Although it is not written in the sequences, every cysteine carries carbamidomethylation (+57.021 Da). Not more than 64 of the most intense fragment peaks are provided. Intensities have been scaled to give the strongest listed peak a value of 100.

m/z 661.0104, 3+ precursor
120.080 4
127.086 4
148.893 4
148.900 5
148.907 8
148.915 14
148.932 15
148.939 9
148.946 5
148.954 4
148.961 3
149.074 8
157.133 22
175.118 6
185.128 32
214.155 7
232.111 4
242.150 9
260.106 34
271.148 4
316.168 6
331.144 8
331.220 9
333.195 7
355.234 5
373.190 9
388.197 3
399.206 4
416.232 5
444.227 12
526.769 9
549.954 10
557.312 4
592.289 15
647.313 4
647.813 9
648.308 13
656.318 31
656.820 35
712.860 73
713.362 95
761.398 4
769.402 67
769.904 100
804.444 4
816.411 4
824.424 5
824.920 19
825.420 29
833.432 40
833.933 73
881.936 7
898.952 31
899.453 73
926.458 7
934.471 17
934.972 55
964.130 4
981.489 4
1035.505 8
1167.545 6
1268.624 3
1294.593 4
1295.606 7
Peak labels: y(1) at 175.118; y(2) at 331.220; y(8) at 981.489; y(9)++ at 526.769; y(10)++ at 592.289; y(11)++ at 656.318; y(12)++ at 712.860; y(13)++ at 769.402; y(14)++ at 833.432; y(15)++ at 898.952; y(16)++ at 934.471; b(2) at 185.128; b(3) at 316.168; b(4) at 444.227; b(5) at 557.312; y(9)-NH3 at 1035.505; y(11)-NH3 at 1294.593; y(11)-H2O++ at 647.313; y(14)-H2O++ at 824.424; y(14)-NH3++ at 824.920; a(2) at 157.133; a(4) at 416.232; int MAG at 260.106; int AMQ at 331.144; int QII at 355.234; int MQI at 373.190; y(11)++ M+1 at 656.820; y(12)++ M+1 at 713.362; y(13)++ M+1 at 769.904; y(14)-NH3++ M+1 at 825.420; y(14)++ M+1 at 833.933
Top candidate: LAMQIIQMAGMYLGERR, probability 0.99
Mods: none
Precursor mass error: -0.7 ppm
Explained intensity: 71%
Bonds covered: 11 of 16
Order not fixed by the main ion series: G10-E15

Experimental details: Sample species: Prevotella intermedia ATCC 25611 = DSM 20706. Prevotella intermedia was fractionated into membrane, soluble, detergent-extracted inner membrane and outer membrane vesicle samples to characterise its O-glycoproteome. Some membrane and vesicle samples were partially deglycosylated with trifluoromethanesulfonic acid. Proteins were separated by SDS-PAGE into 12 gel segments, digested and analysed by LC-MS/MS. Experimental condition: strain: ATCC 25611. Digested with trypsin. Data acquired on Orbitrap Fusion Lumos.